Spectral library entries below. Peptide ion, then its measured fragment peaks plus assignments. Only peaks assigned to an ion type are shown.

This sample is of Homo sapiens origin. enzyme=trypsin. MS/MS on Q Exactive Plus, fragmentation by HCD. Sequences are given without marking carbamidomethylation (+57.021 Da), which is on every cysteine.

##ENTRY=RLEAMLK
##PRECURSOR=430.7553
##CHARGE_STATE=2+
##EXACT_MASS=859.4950
M/Z          I %          annotation
--------------------------------------
129.103      100          y(1)-H2O
130.087      62           y(1)-NH3
147.113      69           y(1)
242.187      4            y(2)-H2O
260.197      17           y(2)
371.238      3            a(3)
382.209      4            b(3)-NH3
399.235      15           b(3)
442.278      5            a(4)
453.249      6            b(4)-NH3
470.273      55           b(4)
573.319      49           a(5)
584.287      9            b(5)-NH3
601.313      89           b(5)
686.402      58           a(6)
714.396      24           b(6)
How sure: confident, 99%

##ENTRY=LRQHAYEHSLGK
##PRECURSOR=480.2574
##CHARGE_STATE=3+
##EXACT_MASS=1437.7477
M/Z          I %          annotation
--------------------------------------
129.103      100          y(1)-H2O
130.087      38           y(1)-NH3
136.076      37           imm(Y)
147.113      29           y(1)
186.124      19           y(2)-H2O
187.108      9            y(2)-NH3
204.135      42           y(2)
207.089      6            internal HS-H2O
225.099      18           internal HS
249.098      8            internal EH-H2O
253.166      13           b(2)-NH3
267.109      11           internal EH
268.159      43           b(4)++
270.193      10           b(2)
271.159      7            y(5)++
303.678      30           b(5)++
317.219      10           y(3)
336.131      7            internal EHS-H2O
354.142      6            internal EHS
385.210      7            b(6)++
395.203      4            internal HSLG
398.252      10           b(3)
404.252      19           y(4)
430.173      7            internal YEH
449.731      16           b(7)++
507.316      12           a(4)
517.203      5            internal YEHS
518.261      29           b(8)++
535.311      40           b(4)
541.311      16           y(5)
552.771      30           b(9)-H2O++
561.776      20           b(9)++
578.354      10           a(5)
606.349      19           b(5)
646.831      6            b(11)++
670.354      10           y(6)
741.418      7            a(6)
769.413      12           b(6)
833.416      11           y(7)
870.460      10           a(7)
898.455      34           b(7)
904.457      5            y(8)
How sure: confident, 99%

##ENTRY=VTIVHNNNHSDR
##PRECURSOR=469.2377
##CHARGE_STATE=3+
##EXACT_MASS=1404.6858
M/Z          I %          annotation
--------------------------------------
157.108      25           y(1)-H2O
158.092      16           y(1)-NH3
173.128      46           a(2)
175.119      100          y(1)
183.113      12           b(2)-H2O
201.123      16           b(2)
351.176      12           internal VHN
377.181      15           y(3)
428.686      24           y(7)++
488.706      22           y(8)-NH3++
497.215      64           y(8)++
546.754      16           y(9)++
742.328      24           y(6)
839.342      13           y(7)-NH3
856.369      59           y(7)
993.426      21           y(8)
How sure: confident, 99%